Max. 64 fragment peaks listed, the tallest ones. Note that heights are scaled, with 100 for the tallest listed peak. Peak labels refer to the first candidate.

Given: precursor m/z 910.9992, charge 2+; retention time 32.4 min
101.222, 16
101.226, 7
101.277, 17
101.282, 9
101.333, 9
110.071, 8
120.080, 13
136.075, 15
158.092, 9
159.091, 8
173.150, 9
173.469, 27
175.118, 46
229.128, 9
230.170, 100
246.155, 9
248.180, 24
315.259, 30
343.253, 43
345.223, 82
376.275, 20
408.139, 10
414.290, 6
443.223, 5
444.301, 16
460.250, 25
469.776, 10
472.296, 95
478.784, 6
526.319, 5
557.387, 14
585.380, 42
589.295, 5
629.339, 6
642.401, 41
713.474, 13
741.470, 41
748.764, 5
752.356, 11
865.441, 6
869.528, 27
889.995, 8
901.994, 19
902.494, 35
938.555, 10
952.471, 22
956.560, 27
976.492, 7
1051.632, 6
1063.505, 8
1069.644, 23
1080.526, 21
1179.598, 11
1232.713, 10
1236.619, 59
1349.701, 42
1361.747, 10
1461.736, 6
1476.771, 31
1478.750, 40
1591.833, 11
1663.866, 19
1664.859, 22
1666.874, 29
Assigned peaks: 175.118 is y1, 246.155 is y2, 345.223 is y3, 460.250 is y4, 589.295 is y5, 752.356 is y6, 865.441 is y7, 952.471 is y8, 1080.526 is y9, 1179.598 is y10, 1236.619 is y11, 1349.701 is y12, 1478.750 is y13, 343.253 is b1, 472.296 is b2, 585.380 is b3, 642.401 is b4, 741.470 is b5, 869.528 is b6, 956.560 is b7, 1069.644 is b8, 1232.713 is b9, 1361.747 is b10, 1476.771 is b11, 158.092 is y1-NH3, 229.128 is y2-NH3, 443.223 is y4-NH3, 1063.505 is y9-NH3, 938.555 is b7-H2O, 1051.632 is b8-H2O, 315.259 is a1, 444.301 is a2, 557.387 is a3, 713.474 is a5, 901.994 is parent-H2O 2+, 902.494 is parent-NH3 2+, 408.139 is internal YED, 136.075 is immonium Y, 230.170 is cleaved tag
Top candidate: [TMT6plex]-LEIGVQSLYEDVAR
How sure: almost certain, 99%
PTMs: a TMT 6/10/11-plex tag on the N-terminus
Cleavages seen: 13 of 13
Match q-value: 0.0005
Source protein: Elongator complex protein 3 (CTHT_0068790, G0SH57)
Location: 240-253
Species: Chaetomium thermophilum
Measured neutral mass: 1819.984 Da

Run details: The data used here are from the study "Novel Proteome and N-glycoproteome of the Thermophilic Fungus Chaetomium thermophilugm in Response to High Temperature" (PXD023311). Sampled organism(s): Thermochaetoides thermophila. Experimental condition: strain: CGMCC 3.17990; material: mycelium; medium: CCM medium; time: 3 days growth; temperature: 30, 50 and 55 °C mixed in one TMT set; fraction: 16. Enzymatic digestion was performed using trypsin. Peptides were fragmented with HCD and the spectra were recorded on Q Exactive Plus.